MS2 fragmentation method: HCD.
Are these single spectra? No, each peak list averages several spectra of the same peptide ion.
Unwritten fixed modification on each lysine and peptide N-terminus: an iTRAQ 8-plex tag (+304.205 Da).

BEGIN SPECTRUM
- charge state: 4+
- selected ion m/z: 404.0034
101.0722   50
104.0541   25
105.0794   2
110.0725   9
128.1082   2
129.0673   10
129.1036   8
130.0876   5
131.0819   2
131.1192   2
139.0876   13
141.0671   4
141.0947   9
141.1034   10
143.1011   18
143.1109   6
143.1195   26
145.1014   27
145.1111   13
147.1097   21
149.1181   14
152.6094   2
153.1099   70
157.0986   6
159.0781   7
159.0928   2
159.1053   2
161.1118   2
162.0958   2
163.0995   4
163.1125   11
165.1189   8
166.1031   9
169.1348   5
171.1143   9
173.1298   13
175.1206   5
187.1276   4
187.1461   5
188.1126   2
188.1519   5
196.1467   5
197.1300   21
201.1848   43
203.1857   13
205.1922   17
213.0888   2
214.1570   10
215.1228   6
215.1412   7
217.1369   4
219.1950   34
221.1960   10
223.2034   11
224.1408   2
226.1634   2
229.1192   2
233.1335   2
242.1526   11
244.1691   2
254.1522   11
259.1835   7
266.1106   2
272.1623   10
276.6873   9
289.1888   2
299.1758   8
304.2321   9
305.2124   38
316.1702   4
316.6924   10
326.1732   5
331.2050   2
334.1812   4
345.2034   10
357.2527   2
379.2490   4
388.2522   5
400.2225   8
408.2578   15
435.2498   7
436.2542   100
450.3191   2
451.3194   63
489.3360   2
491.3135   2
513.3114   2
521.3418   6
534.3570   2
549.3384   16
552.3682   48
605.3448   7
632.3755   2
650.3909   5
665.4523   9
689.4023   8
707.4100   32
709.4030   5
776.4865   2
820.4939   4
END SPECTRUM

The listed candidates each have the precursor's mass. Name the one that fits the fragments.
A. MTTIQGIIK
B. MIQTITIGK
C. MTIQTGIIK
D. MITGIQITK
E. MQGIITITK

D. Matches among the b and y ions: 3 for A, 4 for B, 4 for C, 10 for D and 6 for E.

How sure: 99%
Matched peaks:
* 101.07 = immonium Q
* 104.05 = immonium M
* 226.16 = y1^2
* 254.15 = internal ITG-18
* 272.16 = internal ITG
* 276.69 = y2^2
* 299.18 = internal GIQ
* 305.21 = intact tag
* 388.25 = y4-18^2
* 400.22 = internal TGIQ
* 408.26 = a1
* 436.25 = b1
* 451.32 = y1
* 521.34 = a2
* 534.36 = y2-18
* 549.34 = b2
* 552.37 = y2
* 632.38 = b3-18
* 650.39 = b3
* 665.45 = y3
* 689.40 = b4-18
* 707.41 = b4
* 776.49 = y4-17
* 820.49 = b5